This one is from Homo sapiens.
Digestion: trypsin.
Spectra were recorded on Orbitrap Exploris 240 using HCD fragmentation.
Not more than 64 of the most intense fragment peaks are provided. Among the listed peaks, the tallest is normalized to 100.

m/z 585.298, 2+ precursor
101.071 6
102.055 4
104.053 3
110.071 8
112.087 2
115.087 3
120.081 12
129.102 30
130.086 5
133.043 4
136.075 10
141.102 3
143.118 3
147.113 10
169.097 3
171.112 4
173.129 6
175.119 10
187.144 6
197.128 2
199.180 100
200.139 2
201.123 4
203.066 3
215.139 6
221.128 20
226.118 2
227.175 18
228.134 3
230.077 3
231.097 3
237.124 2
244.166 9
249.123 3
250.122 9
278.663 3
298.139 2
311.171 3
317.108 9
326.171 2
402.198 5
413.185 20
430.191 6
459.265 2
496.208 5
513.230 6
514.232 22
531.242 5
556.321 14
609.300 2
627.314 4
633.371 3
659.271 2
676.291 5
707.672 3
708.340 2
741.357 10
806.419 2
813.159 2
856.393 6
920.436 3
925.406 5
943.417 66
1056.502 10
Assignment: IISDNLTYCK
Match confidence: high
Also possible: none found
Monoisotopic mass: 1168.5798 Da | Share of listed intensity explained: 68% | Backbone bonds with an ion: 9 of 9 | Measured neutral mass: 1168.581 Da | Order not shown by the fragments: none
Peak annotations:
129.102 → y1-H2O
130.086 → y1-NH3
136.075 → imm Y
147.113 → y1
173.129 → int(IS-CO)
187.144 → int(LT-CO)
197.128 → int(LT-H2O)
199.180 → a2
200.139 → int(NL-CO)
201.123 → int(IS)
203.066 → int(SD)
215.139 → int(LT)
227.175 → b2
228.134 → int(NL)
230.077 → int(DN)
250.122 → y2
317.108 → int(SDN)
413.185 → y3
430.191 → int(ISDN)
514.232 → y4
609.300 → y5-H2O
627.314 → y5
741.357 → y6
856.393 → y7
925.406 → y8-H2O
943.417 → y8
1056.502 → y9